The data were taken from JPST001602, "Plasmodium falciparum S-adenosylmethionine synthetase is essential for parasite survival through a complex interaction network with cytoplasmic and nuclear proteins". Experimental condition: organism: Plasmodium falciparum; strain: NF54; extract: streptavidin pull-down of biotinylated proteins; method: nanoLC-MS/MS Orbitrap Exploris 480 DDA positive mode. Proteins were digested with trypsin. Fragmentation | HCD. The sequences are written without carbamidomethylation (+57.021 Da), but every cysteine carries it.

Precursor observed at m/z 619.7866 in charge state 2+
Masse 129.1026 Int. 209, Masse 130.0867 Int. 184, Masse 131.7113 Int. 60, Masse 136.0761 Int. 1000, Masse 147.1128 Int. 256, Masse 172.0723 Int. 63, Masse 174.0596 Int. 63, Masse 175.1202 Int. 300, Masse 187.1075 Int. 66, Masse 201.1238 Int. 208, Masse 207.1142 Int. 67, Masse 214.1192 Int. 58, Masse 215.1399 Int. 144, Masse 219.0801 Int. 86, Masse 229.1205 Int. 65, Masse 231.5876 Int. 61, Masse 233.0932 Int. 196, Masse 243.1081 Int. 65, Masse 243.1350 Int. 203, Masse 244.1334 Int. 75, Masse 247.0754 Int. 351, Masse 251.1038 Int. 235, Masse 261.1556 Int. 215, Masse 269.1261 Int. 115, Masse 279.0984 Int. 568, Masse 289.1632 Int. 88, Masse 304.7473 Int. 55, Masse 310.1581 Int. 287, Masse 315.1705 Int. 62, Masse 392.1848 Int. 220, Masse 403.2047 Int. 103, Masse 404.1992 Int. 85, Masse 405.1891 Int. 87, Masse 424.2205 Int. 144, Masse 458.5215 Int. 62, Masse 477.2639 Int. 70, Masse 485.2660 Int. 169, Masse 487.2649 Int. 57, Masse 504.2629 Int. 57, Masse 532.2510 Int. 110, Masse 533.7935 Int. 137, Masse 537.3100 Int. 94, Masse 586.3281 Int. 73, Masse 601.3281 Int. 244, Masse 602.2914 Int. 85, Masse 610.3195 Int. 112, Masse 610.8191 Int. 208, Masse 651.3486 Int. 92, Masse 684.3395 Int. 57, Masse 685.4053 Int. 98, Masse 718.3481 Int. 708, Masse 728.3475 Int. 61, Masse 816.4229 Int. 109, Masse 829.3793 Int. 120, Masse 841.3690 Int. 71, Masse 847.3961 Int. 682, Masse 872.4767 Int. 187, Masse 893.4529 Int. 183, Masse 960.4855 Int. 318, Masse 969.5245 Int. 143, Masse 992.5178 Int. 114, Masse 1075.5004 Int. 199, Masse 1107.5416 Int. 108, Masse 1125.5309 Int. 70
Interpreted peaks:
| m/z | ion |
|---|---|
| 136.08 | Y immonium |
| 175.12 | y1 |
| 187.11 | VS internal |
| 201.12 | DI-CO internal |
| 215.14 | IE-CO internal |
| 229.12 | DI internal |
| 243.14 | IE internal |
| 251.10 | a2 |
| 279.10 | b2 |
| 289.16 | y2 |
| 392.18 | b3 |
| 403.20 | y3 |
| 532.25 | y4 |
| 602.29 | b5-H2O |
| 718.35 | y6 |
| 829.38 | y7-H2O |
| 847.40 | y7 |
| 960.49 | y8 |
| 1075.50 | y9 |
Possible sequences:
#1 YDIEVSENNR (99%)
Theoretical neutral mass: 1237.5575 Da
Error: +0.9 ppm
Intensity explained: 50%
Bond coverage: 8 of 9
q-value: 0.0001
Measured neutral mass: 1237.559 Da
Stretches of unproven order: V5-S6